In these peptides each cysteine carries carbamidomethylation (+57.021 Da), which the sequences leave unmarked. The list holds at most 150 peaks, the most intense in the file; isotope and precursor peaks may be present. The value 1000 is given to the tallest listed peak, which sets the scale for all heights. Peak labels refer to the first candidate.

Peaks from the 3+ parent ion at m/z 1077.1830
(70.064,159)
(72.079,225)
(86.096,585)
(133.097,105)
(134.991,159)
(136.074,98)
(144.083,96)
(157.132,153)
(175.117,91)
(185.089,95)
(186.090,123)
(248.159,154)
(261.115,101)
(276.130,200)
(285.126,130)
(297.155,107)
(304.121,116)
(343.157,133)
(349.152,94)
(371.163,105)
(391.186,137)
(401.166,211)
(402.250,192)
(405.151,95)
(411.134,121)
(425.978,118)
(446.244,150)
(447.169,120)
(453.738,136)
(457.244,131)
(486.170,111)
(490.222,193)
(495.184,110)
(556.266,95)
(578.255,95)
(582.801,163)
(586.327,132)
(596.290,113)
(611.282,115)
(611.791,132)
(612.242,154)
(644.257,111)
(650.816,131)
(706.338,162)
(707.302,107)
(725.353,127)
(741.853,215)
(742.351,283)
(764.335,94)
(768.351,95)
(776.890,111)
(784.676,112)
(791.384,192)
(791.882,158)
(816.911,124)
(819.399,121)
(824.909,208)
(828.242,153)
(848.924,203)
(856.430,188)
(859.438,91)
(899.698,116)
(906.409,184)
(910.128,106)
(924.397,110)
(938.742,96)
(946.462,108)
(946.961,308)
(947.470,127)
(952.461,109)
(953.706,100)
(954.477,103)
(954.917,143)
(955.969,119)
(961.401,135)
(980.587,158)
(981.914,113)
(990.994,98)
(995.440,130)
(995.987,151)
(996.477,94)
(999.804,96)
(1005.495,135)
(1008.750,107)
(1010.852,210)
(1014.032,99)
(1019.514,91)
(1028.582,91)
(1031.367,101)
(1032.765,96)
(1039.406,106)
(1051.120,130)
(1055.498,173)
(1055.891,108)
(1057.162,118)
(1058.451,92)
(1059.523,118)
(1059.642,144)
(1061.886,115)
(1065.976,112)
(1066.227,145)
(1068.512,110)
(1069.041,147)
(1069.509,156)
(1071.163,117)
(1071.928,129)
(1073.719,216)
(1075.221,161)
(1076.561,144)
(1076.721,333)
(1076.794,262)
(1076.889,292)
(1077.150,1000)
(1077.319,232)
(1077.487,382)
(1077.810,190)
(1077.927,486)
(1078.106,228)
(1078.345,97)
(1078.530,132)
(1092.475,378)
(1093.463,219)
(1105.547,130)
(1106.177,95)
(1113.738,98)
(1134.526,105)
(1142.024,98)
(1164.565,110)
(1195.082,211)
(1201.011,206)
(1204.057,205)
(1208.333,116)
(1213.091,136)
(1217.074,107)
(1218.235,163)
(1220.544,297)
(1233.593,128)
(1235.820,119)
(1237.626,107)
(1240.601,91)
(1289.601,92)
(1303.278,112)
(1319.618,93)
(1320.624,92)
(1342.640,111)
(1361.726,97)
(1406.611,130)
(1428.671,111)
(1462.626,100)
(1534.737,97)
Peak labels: [(70.064, "immonium P"), (72.079, "immonium V"), (86.096, "immonium L/I"), (136.074, "immonium Y"), (175.117, "y1+"), (186.090, "b2+"), (349.152, "int YNA"), (490.222, "y4+"), (611.791, "b12-NH3++"), (741.853, "b14++"), (742.351, "b14++ isotope"), (768.351, "y14++"), (791.384, "b15++"), (791.882, "b15++ isotope"), (906.409, "y8+"), (946.961, "b18-H2O++"), (947.470, "b18-H2O++ isotope"), (955.969, "b18++"), (996.477, "b19-H2O++"), (1005.495, "b19++"), (1055.498, "b10+"), (1069.509, "b20++"), (1071.163, "precursor-H2O+++"), (1092.475, "y10+"), (1204.057, "b23-H2O++"), (1213.091, "b23++"), (1220.544, "y11+"), (1319.618, "y12+"), (1320.624, "y12+ isotope"), (1406.611, "y13+")]
Putative IDs:
* ANPSHASLYNALQDVLQ(+0.98)SVQGETDSLDEAR | less likely
* ANPSHASLYNALQDVLQSVQGETDSLDEAR picked at isotope +1 | less likely
Either deamidation, or the instrument picked a heavier isotope.
Precursor neutral mass: 3228.527 Da

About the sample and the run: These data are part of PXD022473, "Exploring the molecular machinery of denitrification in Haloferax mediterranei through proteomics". The sample derives from Haloferax mediterranei ATCC 33500. The sample: strain: R-4 (ATCC 33500); material: membrane fraction (detergent micelles); genotype: wild type; treatment: anaerobic with 50 mM nitrate (denitrifying); time: 6 days anaerobic incubation; medium: 20% salt water with 0.5% yeast extract; extract: Triton X-100 solubilised membrane proteins; method: reversed-phase peptide LC, positive ESI QTOF, Auto MS/MS. The enzyme used for digestion was trypsin. The method of fragmentation was CID.